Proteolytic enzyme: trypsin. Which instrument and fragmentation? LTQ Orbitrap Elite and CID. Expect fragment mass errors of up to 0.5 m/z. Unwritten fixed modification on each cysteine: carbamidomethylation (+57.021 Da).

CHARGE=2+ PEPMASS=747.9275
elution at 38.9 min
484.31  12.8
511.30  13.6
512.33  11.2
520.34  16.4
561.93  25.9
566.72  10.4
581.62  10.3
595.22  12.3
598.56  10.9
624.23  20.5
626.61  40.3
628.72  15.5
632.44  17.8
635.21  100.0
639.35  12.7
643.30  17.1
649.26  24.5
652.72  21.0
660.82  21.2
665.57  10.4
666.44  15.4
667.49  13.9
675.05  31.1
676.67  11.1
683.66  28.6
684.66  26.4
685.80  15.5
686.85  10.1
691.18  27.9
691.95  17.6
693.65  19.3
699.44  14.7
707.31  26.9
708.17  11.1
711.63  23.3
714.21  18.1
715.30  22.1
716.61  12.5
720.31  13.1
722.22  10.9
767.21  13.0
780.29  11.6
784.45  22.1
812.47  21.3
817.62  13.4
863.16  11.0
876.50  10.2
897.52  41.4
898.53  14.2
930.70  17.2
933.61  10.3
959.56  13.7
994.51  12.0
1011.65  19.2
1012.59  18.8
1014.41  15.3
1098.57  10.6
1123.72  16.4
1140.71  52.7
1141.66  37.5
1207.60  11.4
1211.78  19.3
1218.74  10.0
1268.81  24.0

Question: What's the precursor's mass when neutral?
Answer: The expression (m/z − 1.00728) × 2 evaluates to 1493.840 Da.

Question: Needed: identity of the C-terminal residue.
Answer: K (lysine).

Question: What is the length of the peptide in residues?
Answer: Peptide length = 12 residues.

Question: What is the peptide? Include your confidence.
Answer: LLKENLCLNLHK, probability 99%

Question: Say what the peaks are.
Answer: y10++ = 635.21, y9 = 1140.71, y7 = 897.52, y9 13C = 1141.66, b11++ = 675.05, y10 = 1268.81, y6 = 784.45, b10 = 1211.78, y8 = 1011.65, y7 13C = 898.53, y4 = 511.30, b4 = 484.31, b5 = 598.56

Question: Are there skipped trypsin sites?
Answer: 1, C-terminal to K3.

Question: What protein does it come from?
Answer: Apolipoprotein B-100 (APOB, P04114), residues 4347 to 4358.